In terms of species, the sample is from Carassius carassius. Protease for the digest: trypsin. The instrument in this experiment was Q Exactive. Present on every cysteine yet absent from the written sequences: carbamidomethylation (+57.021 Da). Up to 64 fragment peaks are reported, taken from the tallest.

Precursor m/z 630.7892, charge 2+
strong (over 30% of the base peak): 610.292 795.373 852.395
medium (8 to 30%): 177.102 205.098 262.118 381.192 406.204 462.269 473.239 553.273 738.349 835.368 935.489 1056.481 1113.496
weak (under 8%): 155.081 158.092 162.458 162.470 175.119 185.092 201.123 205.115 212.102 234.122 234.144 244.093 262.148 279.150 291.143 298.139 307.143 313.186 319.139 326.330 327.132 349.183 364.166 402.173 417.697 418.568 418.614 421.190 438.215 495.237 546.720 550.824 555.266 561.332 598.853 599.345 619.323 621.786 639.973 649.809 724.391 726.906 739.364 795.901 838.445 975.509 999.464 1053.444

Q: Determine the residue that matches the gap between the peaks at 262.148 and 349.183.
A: The residue matching the gap of 87.035 is serine (S), residue mass 87.032.

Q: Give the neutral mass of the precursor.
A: 1259.564 Da, calculated as (m/z − 1.00728) × 2.

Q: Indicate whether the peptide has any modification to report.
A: No, none to report.

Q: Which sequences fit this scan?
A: FGGFGGQGFGSSR
Assignment confidence: 0.99

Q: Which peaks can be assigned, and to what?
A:
ion	m/z
y9	852.395
y6	610.292
y8	795.373
b3	262.118
y12	1113.496
b2	205.098
y4	406.204
y11	1056.481
y5	553.273
y7	738.349
a2	177.102
y9-NH3	835.368
y1	175.119
y10	999.464
y2	262.148
precursor-H2O^2+	621.786
int. GGFG	319.139
y9-H2O^2+	417.697
y3	349.183
y1-NH3	158.092
a3	234.122

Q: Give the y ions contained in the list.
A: y1, y2, y3, y4, y5, y6, y7, y8, y9, y10, y11 and y12.

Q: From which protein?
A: TAR DNA-binding protein 43 (tardbpa, A0A6P6J6C0, Carassius auratus), residues 282 to 294; the same sequence is also encoded elsewhere (other genes: 2).

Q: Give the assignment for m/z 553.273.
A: m/z 553.273 represents y5, namely the last 5 residues (FGSSR), charge 1+.

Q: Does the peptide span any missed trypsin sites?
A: No, none.